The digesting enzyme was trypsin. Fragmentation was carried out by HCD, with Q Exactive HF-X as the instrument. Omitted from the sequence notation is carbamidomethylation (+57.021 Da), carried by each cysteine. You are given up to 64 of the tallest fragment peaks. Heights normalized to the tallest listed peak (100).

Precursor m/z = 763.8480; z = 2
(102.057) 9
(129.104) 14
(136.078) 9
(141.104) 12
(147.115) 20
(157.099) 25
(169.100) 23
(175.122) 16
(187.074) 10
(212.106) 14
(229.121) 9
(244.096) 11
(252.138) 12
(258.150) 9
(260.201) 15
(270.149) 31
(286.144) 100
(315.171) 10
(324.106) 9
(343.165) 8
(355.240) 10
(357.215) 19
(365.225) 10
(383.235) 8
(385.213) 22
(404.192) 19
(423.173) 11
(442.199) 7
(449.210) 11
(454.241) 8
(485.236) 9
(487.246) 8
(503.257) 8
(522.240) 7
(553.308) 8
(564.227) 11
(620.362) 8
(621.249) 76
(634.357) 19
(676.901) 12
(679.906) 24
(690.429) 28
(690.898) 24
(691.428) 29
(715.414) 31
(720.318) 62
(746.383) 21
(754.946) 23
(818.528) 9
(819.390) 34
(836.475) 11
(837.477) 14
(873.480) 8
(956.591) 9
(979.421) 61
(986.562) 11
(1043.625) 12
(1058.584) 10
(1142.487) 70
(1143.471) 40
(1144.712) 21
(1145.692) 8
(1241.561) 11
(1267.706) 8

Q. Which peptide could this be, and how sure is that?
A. VGEVYCVVGCGGDR
Assignment confidence: 99%

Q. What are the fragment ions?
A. y1 +R 175.122, y4 +GGD 404.192, y5 +C 564.227, y6 +G 621.249, y7 +V 720.318, y8 +V 819.390, y9 +C 979.421, y10 +Y 1142.487, y11 +V 1241.561, b2 +VG 157.099, b3 +E 286.144, b4 +V 385.213, a2 129.104, a3 258.150, a4 357.215, GE internal 187.074, EV internal 229.121, YC internal 324.106, VYC internal 423.173, GEVY internal 449.210, imm. E 102.057, imm. Y 136.078

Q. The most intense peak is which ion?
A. m/z 286.144 corresponds to b3, i.e. the first 3 residues (VGE), charge 1+.